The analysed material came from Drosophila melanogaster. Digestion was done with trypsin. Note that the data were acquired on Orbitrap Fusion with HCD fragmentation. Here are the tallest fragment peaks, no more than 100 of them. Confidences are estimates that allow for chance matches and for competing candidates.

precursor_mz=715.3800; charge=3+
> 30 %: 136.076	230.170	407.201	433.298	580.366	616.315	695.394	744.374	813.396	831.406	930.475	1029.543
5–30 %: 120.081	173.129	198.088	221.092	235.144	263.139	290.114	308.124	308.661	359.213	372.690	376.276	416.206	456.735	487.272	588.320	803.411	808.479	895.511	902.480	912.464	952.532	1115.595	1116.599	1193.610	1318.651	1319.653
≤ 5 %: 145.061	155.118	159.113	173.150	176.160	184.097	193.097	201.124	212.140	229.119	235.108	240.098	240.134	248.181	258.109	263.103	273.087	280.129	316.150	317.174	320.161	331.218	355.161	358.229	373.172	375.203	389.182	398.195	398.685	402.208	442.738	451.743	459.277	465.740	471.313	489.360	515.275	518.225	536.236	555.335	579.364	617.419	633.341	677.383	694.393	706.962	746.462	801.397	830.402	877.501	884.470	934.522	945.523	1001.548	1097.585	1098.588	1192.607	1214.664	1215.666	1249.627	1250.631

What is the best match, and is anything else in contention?
[TMT6plex]-EQEQSVVYGSIDFGK[TMT6plex] (99%)

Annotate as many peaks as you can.
376.276 y1
433.298 y2
580.366 y3
695.394 y4
808.479 y5
895.511 y6
952.532 y7
1115.595 y8
1214.664 y9
359.213 b1
487.272 b2
616.315 b3
744.374 b4
831.406 b5
930.475 b6
1029.543 b7
1192.607 b8
1249.627 b9
677.383 y4-H2O
877.501 y6-H2O
934.522 y7-H2O
1097.585 y8-H2O
813.396 b5-H2O
912.464 b6-H2O
1318.651 b10-H2O
331.218 a1
459.277 a2
588.320 a3
803.411 a5
902.480 a6
1001.548 a7
145.061 int GS
173.129 int SI-CO
193.097 int YG-CO
201.124 int SI
221.092 int YG
229.119 int ID
235.108 int DF-CO
235.144 int VY-CO
240.098 int QE-H2O
258.109 int QE
263.103 int DF
263.139 int VY
290.114 int YGS-H2O
308.124 int YGS
316.150 int SID
320.161 int VYG
373.172 int GSID
120.081 immonium F
136.076 immonium Y
230.170 tag ion
1098.588 y8-H2O isotope
1116.599 y8 isotope
1193.610 b8 isotope
1215.666 y9 isotope
1250.631 b9 isotope
1319.653 b10-H2O isotope

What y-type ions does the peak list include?
y1, y2, y3, y4, y5, y6, y7, y8 and y9.

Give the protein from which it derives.
Protein clueless (clu, A1ZAB5), residues 584 to 598.

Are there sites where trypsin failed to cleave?
No.